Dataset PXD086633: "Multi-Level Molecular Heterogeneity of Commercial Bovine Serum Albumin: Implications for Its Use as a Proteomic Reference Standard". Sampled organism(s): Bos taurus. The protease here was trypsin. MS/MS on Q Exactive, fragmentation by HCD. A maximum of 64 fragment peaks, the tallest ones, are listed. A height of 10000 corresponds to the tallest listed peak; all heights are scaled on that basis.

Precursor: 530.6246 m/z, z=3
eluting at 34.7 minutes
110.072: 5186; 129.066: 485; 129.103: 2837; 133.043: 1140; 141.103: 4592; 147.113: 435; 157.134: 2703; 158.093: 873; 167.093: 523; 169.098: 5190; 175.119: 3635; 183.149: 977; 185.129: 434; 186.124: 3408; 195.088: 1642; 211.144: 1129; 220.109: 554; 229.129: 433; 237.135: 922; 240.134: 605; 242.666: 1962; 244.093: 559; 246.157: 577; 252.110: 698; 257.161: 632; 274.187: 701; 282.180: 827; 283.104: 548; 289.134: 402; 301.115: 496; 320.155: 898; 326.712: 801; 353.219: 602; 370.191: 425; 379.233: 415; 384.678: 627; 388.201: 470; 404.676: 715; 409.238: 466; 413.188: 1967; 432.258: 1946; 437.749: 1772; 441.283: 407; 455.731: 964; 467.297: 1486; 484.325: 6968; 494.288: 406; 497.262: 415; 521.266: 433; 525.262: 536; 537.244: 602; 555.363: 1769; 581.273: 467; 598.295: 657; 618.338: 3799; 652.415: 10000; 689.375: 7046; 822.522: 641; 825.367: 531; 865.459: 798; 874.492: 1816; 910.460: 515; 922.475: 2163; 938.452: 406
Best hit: C(cam)KVHNEGLPAPIVR
Confidence: 99%
Mods: carbamidomethylation on C1
Molecular formula: C69H116N22O19S
Theoretical neutral mass: 1588.8508 Da
Precursor error: +0.7 ppm
Bonds covered: 11 of 13
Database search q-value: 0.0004
Source protein: Ig-like domain-containing protein (A0A3Q1M3L6)
Measured neutral mass: 1588.852 Da
Fragment annotation:
imm(H) 110.072
a1 133.043
internal PA-CO 141.103
y1-NH3 158.093
internal PA 169.098
y1 175.119
internal LP-CO 183.149
internal LP 211.144
internal VH 237.135
y4++ 242.666
internal NE 244.093
internal HN 252.110
y2-NH3 257.161
y2 274.187
internal LPA 282.180
internal NEG-H2O 283.104
b2 289.134
internal NEG 301.115
b5++ 320.155
y6++ 326.712
b3-H2O 370.191
internal LPAP 379.233
b6++ 384.678
b3 388.201
b7-NH3++ 404.676
b7++ 413.188
y4-NH3 467.297
y4 484.325
b4 525.262
y5 555.363
y6 652.415
y8 822.522
b7 825.367
a8 910.460
b8 938.452